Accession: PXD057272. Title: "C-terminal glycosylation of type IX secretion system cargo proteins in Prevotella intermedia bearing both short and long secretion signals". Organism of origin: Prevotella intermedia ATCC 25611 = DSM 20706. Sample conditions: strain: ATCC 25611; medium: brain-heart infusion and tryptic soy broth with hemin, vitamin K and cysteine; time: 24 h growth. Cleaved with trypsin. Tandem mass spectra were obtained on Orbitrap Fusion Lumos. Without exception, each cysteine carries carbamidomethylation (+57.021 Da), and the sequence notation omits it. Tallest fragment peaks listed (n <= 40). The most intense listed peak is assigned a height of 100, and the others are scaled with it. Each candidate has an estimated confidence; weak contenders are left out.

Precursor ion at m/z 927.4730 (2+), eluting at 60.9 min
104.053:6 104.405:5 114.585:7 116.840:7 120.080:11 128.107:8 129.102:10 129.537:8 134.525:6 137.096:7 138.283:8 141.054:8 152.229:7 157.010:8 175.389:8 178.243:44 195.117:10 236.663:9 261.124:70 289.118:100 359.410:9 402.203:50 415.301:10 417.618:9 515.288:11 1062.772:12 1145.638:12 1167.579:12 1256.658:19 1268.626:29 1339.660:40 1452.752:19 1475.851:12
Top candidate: [Delta:H(2)C(2)]-DFLIATNFNLNTTSTR
How sure: 35%
Peak labels:
y10	1167.579
y11 +T	1268.626
y12 +A	1339.660
y13 +I	1452.752
b2 +[Delta:H(2)C(2)]-DF	289.118
b3 +L	402.203
b4 +I	515.288
a2	261.124
immonium F	120.080